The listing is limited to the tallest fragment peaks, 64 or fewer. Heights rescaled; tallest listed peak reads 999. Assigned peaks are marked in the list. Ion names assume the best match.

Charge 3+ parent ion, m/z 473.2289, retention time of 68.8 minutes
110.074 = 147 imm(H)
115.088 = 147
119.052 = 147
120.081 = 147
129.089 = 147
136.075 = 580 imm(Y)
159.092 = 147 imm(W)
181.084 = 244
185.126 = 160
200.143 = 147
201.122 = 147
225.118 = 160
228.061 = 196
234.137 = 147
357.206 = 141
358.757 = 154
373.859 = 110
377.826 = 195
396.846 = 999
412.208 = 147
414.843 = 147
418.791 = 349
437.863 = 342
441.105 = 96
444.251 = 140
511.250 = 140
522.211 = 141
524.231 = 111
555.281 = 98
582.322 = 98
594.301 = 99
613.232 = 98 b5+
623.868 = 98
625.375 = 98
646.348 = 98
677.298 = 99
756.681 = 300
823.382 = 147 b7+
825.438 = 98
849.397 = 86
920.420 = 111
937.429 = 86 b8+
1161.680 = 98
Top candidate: WSDHSPLNVIYS
Confidence: probable
Modified residues: none; Chemical formula: C65H92N16O20; Theoretical neutral mass: 1416.6674 Da; Intensity explained: 16%; Backbone bonds with an ion: 3 of 11; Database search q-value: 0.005; Precursor neutral mass: 1416.665 Da; Residues the ladder does not order: W1-S5, P6-L7, V9-S12

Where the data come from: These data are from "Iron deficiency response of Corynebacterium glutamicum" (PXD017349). The material is from Corynebacterium glutamicum ATCC 13032. Recorded for this sample: strain: ATCC 13032; genotype: wild type; material: cells; medium: glucose minimal medium; time: late exponential phase; treatment: regular iron; dose: 36 µM iron. Proteolysis was carried out with trypsin. Run on TripleTOF 6600.